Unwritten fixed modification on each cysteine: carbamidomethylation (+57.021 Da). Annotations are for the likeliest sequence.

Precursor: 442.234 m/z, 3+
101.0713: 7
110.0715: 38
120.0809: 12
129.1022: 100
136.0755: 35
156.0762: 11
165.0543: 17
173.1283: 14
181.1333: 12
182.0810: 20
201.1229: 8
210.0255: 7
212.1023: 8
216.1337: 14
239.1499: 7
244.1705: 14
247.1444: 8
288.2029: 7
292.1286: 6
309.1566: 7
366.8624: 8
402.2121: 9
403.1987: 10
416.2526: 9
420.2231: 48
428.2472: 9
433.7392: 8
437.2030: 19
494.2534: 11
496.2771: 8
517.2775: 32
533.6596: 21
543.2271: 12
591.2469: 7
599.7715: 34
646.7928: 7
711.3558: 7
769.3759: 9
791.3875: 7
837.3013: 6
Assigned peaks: 182.0810 -> y1 +Y, 496.2771 -> y4 +SKV, 711.3558 -> y6 +NT, 420.2231 -> b3 +KQY, 517.2775 -> b4 +P, 791.3875 -> y7-NH3, 239.1499 -> b2-H2O, 120.0809 -> b2-H2O++, 402.2121 -> b3-H2O, 403.1987 -> b3-NH3, 309.1566 -> internal-PPN, 416.2526 -> internal-TSKV, 101.0713 -> imm(Q), 136.0755 -> imm(Y)
Call: KQYPPNTSKVY (prob. 0.99)
Modifications: none; Molecular formula: C61H93N15O18; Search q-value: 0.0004; Source protein: Nicotinamide phosphoribosyltransferase (NAMPT, P43490); Residues: 24-34; Order not fixed by the main ion series: K1-Y3, N6-T7, S8-V10

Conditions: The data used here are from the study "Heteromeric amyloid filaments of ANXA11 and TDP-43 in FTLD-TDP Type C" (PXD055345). Sample organism: Homo sapiens. The sample: material: prefrontal cortex, sarkosyl-insoluble filament extract; clinical group: FTLD-TDP type C; extract: sarkosyl-insoluble, chymotrypsin digest; fraction: 3. Enzyme: chymotrypsin. MS/MS on Q Exactive Plus, fragmentation by HCD.